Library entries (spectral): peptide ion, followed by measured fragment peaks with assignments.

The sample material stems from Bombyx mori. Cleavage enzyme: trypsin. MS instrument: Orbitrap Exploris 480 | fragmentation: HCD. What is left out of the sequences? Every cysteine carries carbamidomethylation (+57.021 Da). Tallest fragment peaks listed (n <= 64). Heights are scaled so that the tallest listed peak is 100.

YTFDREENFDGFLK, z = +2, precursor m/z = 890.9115
175.119 : 13
177.103 : 10 GF-CO internal
192.102 : 12
205.098 : 9 GF internal
233.166 : 6
237.124 : 26 a2+
242.187 : 16 y2-H2O+
247.109 : 6 b2-H2O+
260.198 : 92 y2+
265.119 : 20 b2+
320.125 : 13 FDG internal
407.266 : 15 y3+
464.288 : 78 y4+
471.186 : 7
575.319 : 6
579.322 : 13 y5+
588.261 : 5
627.812 : 22 y10++
659.277 : 11 b10++
679.273 : 8 b11-NH3++
683.321 : 8 b5+
687.785 : 15 b11++
722.389 : 7
726.387 : 6 y6+
732.851 : 7
738.814 : 7
747.320 : 7
747.826 : 8
758.857 : 5 y12++
784.369 : 7 a6+
791.336 : 9
809.380 : 9 y13++
812.358 : 8 b6+
840.431 : 7 y7+
841.407 : 8
873.415 : 8
881.913 : 19 parent-H2O++
882.410 : 24 parent-NH3++
913.408 : 7 a7+
941.402 : 19 b7+
969.463 : 6 y8+
1053.427 : 9
1055.445 : 27 b8+
1068.528 : 7
1092.590 : 6
1098.512 : 6 y9+
1110.459 : 9
1174.522 : 12 a9+
1202.518 : 14 b9+
1211.500 : 7
1219.539 : 7
1220.561 : 6
1300.544 : 6
1317.542 : 100 b10+
1346.579 : 5
1357.546 : 6 b11-NH3+
1374.566 : 85 b11+
1493.638 : 55 a12+
1504.616 : 6 b12-NH3+
1521.632 : 73 b12+
1606.726 : 34 a13+
1634.724 : 27 b13+
1635.714 : 30 b13+ 13C
1652.739 : 7
How sure: 99%

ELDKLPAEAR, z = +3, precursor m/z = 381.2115
120.081 : 100
129.066 : 5
129.103 : 71
130.050 : 8
130.087 : 19
136.076 : 24
141.103 : 6
147.113 : 34
155.082 : 5
155.118 : 4
156.077 : 4
157.134 : 3
158.093 : 6 y1-NH3+
166.062 : 5
173.129 : 17
175.072 : 24
175.119 : 26 y1+
183.114 : 5
197.129 : 10
200.140 : 3
201.124 : 23
203.067 : 8
215.140 : 7 a2+
217.098 : 7
218.151 : 4
226.120 : 9
229.117 : 6
234.122 : 4
235.107 : 9
242.186 : 7
244.129 : 9
244.166 : 5
246.156 : 12 y2+
246.182 : 15
251.150 : 4
263.104 : 8
272.144 : 6 y5++
275.209 : 13
288.204 : 8
296.198 : 6
298.140 : 4
339.188 : 4
345.251 : 5
364.735 : 6
375.197 : 11 y3+
388.294 : 8
407.714 : 3
422.251 : 5
446.234 : 11 y4+
446.297 : 19
447.306 : 5
449.258 : 5
450.255 : 6 y8++
501.378 : 13
514.802 : 11
533.305 : 8
543.290 : 20 y5+
559.387 : 12
563.324 : 7
580.310 : 5
581.330 : 14 b5-H2O+
616.406 : 22
656.382 : 4 y6+
677.364 : 32
How sure: 99%

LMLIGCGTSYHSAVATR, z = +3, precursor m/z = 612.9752
169.097 : 10
169.134 : 83
175.119 : 29 y1+
183.150 : 28
185.129 : 37
186.124 : 16
187.072 : 9
197.056 : 24
197.129 : 20
199.181 : 31
211.145 : 20
213.125 : 9
215.067 : 16
217.137 : 59 a2+
227.176 : 8
233.165 : 34
235.144 : 9
244.166 : 12
245.132 : 52 b2+
258.109 : 8
261.161 : 18
294.148 : 17
312.083 : 14
330.094 : 100
340.189 : 17
344.199 : 12
358.217 : 11 b3+
362.207 : 10
391.199 : 11
401.168 : 11
407.232 : 29
429.162 : 21
476.289 : 13
491.209 : 8
514.277 : 17
517.298 : 10
532.254 : 13
535.293 : 16
570.365 : 11
589.370 : 19
604.343 : 27 y6+
634.366 : 25
655.299 : 10 y12++
660.407 : 31
683.814 : 32 y13++
688.366 : 47
732.307 : 17
733.433 : 37
740.356 : 15 y14++
741.400 : 27 y7+
746.389 : 23
797.423 : 55
817.407 : 25
896.491 : 12
904.467 : 13 y8+
924.429 : 9
930.492 : 12
964.449 : 16
966.475 : 10
991.499 : 15 y9+
1011.470 : 21
1027.545 : 37
1149.568 : 13 y11+
1366.618 : 11 y13+
How sure: 99%